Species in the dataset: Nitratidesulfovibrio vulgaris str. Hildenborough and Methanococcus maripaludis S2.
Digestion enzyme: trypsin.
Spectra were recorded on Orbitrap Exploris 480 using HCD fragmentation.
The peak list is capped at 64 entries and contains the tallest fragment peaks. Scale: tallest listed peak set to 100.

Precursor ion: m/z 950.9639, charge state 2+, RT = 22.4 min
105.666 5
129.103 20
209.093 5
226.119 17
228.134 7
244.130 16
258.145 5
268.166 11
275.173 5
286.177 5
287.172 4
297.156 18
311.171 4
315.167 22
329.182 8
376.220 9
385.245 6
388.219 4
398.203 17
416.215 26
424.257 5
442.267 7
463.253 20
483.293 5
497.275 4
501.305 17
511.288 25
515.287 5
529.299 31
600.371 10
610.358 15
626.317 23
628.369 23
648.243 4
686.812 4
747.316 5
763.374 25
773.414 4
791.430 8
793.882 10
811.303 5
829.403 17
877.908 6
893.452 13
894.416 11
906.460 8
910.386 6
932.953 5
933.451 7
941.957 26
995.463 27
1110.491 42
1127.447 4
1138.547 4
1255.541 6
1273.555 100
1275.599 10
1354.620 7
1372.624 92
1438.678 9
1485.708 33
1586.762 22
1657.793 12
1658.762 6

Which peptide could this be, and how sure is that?
DKATIVYDTMHYSTQK, 99%

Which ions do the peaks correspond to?
1273.555 = y10 | 1372.624 = y11 | 1110.491 = y9 | 1485.708 = y12 | 529.299 = b5 | 995.463 = y8 | 941.957 = parent-H2O²⁺ | 416.215 = b4 | 511.288 = b5-H2O | 763.374 = y6 | 626.317 = y5 | 628.369 = b6 | 315.167 = b3 | 1586.762 = y13 | 129.103 = y1-H2O | 463.253 = y4 | 297.156 = b3-H2O | 829.403 = y14²⁺ | 501.305 = a5 | 398.203 = b4-H2O | 226.119 = b2-H2O | 244.130 = b2 | 610.358 = b6-H2O | 893.452 = y15²⁺ | 1657.793 = y14 | 268.166 = internal-ATI-H2O | 894.416 = y7 | 600.371 = a6 | 793.882 = y13²⁺ | 1275.599 = b11 | 376.220 = y3 | 1438.678 = b12 | 791.430 = b7 | 906.460 = b8 | 1354.620 = y11-H2O | 385.245 = internal-ATIV | 1255.541 = y10-H2O | 877.908 = b15²⁺ | 258.145 = y2-NH3 | 275.173 = y2 | 286.177 = internal-ATI | 686.812 = y11²⁺ | 1138.547 = b10 | 388.219 = a4 | 773.414 = b7-H2O | 287.172 = a3

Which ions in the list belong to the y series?
y2, y3, y4, y5, y6, y7, y8, y9, y10, y11, y12, y13, y14 and y15.